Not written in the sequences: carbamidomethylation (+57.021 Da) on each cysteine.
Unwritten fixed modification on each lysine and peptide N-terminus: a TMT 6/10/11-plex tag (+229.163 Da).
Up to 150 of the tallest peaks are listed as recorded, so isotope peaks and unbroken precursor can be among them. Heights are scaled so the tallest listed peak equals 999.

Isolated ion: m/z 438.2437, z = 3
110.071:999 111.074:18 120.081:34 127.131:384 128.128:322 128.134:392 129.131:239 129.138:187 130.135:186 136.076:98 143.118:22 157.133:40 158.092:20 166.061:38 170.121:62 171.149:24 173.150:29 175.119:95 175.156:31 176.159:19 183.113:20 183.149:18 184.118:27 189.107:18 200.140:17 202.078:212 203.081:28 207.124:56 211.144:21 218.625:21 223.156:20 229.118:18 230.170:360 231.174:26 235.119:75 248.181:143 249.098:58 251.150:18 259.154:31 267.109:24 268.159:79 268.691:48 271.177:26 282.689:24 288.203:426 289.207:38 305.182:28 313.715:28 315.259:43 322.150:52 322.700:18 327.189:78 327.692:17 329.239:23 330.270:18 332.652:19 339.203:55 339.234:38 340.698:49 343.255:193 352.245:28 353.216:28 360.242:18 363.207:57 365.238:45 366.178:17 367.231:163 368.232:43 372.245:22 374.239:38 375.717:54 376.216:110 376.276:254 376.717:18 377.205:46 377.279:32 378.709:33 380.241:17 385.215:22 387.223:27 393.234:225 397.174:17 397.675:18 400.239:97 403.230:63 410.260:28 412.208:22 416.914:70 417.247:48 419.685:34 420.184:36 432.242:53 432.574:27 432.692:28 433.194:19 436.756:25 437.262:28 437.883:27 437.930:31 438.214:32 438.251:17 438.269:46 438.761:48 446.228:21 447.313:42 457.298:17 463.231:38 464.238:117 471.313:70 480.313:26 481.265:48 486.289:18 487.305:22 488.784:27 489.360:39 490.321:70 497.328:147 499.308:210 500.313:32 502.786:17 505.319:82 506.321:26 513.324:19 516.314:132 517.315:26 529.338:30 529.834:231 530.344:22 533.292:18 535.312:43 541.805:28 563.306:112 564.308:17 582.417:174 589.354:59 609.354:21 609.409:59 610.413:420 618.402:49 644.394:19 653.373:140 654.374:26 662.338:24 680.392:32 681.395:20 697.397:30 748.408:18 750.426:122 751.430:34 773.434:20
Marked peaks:
* 110.07 = Imm-H
* 288.20 = y2
* 128.13 = reporter ion
* 127.13 = reporter ion
* 230.17 = cleaved tag
* 128.13 = reporter ion
* 129.13 = reporter ion
* 499.31 = b3-CH4SO
* 129.14 = reporter ion
* 130.14 = reporter ion
* 653.37 = y5
* 516.31 = y4
* 750.43 = y6
* 464.24 = b2
* 563.31 = b3
* 400.24 = b2-CH4SO
* 175.12 = y1
* 327.19 = y5^2
* 416.91 = prec-CH4SO^3
* 403.23 = y3
* 375.72 = y6^2
* 432.24 = prec-H2O^3
* 417.25 = prec-CH4SO^3+i
* 377.21 = b1
* 535.31 = a3
* 463.23 = int(PHLD)
* 289.21 = y2+i
* 751.43 = y6+i
* 500.31 = b3-CH4SO+i
* 432.57 = prec-H2O^3+i
* 517.32 = y4+i
* 271.18 = y2-NH3
* 654.37 = y5+i
* 231.17 = cleaved tag+i
* 385.22 = y3-H2O
* 446.23 = b2-H2O
* 158.09 = y1-NH3
* 111.07 = Imm-H+i
* 564.31 = b3+i
* 366.18 = int(HLD)
* 327.69 = y5^2+i
Leading candidate: M[Oxidation]SVPHLDLR (0.90)
Modified residues: oxidation on M1
Formula: C54[13C]4H98N15[15N]O16S
Monoisotopic mass: 1311.7172 Da
Mass error: -6.0 ppm
Matched intensity: 49%
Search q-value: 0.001
Cleavage: one end was not made by the enzyme
Order taken from the database: none

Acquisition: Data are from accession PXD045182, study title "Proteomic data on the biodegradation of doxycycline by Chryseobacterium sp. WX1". Taxonomy: Chryseobacterium sp. P567. The sample: strain: WX1; material: cells; time: 24 h; medium: doxycycline degradation medium. enzyme=trypsin. Spectra were recorded on Orbitrap Exploris 480 using HCD fragmentation.